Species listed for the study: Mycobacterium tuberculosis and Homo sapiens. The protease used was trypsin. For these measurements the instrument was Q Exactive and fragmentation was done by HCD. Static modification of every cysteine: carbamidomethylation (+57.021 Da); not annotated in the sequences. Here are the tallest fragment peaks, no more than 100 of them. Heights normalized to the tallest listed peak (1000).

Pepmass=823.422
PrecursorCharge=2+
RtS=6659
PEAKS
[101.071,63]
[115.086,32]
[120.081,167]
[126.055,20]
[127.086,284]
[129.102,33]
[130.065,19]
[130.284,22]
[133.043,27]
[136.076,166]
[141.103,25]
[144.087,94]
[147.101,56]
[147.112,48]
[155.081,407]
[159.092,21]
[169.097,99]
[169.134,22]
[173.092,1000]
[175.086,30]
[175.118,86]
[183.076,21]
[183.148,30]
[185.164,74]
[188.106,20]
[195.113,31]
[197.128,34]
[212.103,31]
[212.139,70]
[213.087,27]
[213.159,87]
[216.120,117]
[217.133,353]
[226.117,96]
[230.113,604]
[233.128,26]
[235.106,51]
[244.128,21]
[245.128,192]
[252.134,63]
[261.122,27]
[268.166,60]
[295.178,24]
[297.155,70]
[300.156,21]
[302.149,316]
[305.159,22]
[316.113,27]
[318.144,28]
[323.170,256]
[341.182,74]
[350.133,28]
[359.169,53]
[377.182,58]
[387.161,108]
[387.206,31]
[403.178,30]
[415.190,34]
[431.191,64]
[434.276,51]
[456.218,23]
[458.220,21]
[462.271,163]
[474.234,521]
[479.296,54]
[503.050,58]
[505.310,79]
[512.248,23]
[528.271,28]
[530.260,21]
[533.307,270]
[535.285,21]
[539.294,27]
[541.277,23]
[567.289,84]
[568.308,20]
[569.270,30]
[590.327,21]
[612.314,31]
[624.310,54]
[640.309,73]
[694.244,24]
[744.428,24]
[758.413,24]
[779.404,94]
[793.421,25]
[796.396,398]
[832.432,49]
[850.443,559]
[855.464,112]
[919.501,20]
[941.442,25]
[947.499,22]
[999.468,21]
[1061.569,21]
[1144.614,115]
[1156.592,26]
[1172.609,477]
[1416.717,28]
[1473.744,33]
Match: GPYPPGPLAPPQPFGPG
Reliability: 99%
Modifications: none; Share of listed intensity explained: 75%; Neutral mass: 1644.829 Da
Assignments:
y2	173.092
y3	230.113
y4	377.182
y5	474.234
y8	796.396
b2	155.081
b3	318.144
b5	512.248
b6	569.270
b8	779.404
b9	850.443
b10	947.499
b12	1172.609
b14	1416.717
b15	1473.744
y3-H2O	212.103
y4-H2O	359.169
b9-H2O	832.432
a2	127.086
a6	541.277
a10	919.501
a12	1144.614
AP-CO internal	141.103
AP internal	169.097
PP internal	195.113
PF-CO internal	217.133
PQ internal	226.117
PY-CO internal	233.128
PF internal	245.128
PPG internal	252.134
PY internal	261.122
GPL internal	268.166
PFG internal	302.149
PPQ internal	323.170
PPGPL internal	462.271
PPGPLA internal	533.307
PPQPF internal	567.289
PPQPFG internal	624.310
Q immonium	101.071
F immonium	120.081
Y immonium	136.076